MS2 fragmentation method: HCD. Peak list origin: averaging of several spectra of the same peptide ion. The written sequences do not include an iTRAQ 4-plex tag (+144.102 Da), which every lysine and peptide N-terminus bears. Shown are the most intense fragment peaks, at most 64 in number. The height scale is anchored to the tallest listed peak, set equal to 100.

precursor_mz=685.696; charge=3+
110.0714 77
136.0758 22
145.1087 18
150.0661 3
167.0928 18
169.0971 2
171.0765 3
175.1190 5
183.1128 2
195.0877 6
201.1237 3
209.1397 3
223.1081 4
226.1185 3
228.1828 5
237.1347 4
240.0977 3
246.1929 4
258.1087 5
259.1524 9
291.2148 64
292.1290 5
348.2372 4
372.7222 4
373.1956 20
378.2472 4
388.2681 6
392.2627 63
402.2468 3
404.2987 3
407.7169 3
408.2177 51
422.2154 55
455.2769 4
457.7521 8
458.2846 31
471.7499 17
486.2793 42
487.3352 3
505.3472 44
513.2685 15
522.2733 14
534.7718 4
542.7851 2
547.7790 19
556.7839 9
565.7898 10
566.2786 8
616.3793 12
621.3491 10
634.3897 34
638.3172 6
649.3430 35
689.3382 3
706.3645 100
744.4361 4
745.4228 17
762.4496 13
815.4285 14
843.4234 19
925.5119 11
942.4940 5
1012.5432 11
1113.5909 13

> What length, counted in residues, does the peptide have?
15 amino acid residues.

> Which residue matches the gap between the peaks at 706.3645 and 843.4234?
Between the peaks lies a gap of 137.0589, matching histidine (H), for which the residue mass is 137.0589.

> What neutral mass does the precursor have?
Mass (neutral) 2054.066 Da, computed as (m/z − 1.00728) × 3.

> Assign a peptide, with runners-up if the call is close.
NNLYGHVTSYQELTK
Probability: 99%

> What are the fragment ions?
110.0714,imm H
136.0758,imm Y
145.1087,tag ion
167.0928,int GH-28
183.1128,int VT-18
195.0877,int GH
201.1237,int VT
209.1397,int HV-28
237.1347,int HV
240.0977,int QE-18
258.1087,int QE
259.1524,b1
291.2148,y1
292.1290,int YQ
372.7222,y5-18^2
373.1956,b2
392.2627,y2
422.2154,b6^2
458.2846,a3
471.7499,b7^2
486.2793,b3
487.3352,y3-18
505.3472,y3
513.2685,b8-18^2
522.2733,b8^2
556.7839,b9-18^2
565.7898,b9^2
616.3793,y4-18
621.3491,a4
634.3897,y4
638.3172,b10-18^2
649.3430,b4
689.3382,b5-17
706.3645,b5
744.4361,y5-18
745.4228,y5-17
762.4496,y5
815.4285,a6
843.4234,b6
925.5119,y6
942.4940,b7
1012.5432,y7
1113.5909,y8

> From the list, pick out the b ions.
b1, b2, b3, b4, b5, b6, b7, b8 and b9.

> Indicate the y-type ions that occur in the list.
y1, y2, y3, y4, y5, y6, y7 and y8.

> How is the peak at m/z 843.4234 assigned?
Identity of m/z 843.4234: b6 - the first 6 residues (NNLYGH), charge 1+.